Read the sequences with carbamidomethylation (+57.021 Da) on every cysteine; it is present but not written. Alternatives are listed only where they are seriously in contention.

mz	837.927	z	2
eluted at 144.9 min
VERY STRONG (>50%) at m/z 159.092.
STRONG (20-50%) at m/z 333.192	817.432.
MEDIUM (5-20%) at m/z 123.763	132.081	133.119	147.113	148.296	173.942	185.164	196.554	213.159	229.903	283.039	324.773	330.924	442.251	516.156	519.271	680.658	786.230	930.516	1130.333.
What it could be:
#1 VLWGECLGGALWWK, high, 90%
Theoretical neutral mass: 1673.8388 Da
From protein: Arsenite methyltransferase (AS3MT, A0A671TWS0)
Species: Sparus aurata
Observed mass: 1673.839 Da
Stretches of unproven order: V1-L2, W3-C6, G8-L11
Peak annotations: imm W 159.092, y7 817.432, y2 333.192, a2 185.164, y1 147.113, y3 519.271, y8 930.516, b2 213.159

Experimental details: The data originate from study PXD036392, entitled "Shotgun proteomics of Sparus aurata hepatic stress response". This one is from Sparus aurata. Sample conditions: material: liver; trial: net handling; time: 45 days. Proteins were digested with trypsin. The spectra were recorded on Q Exactive.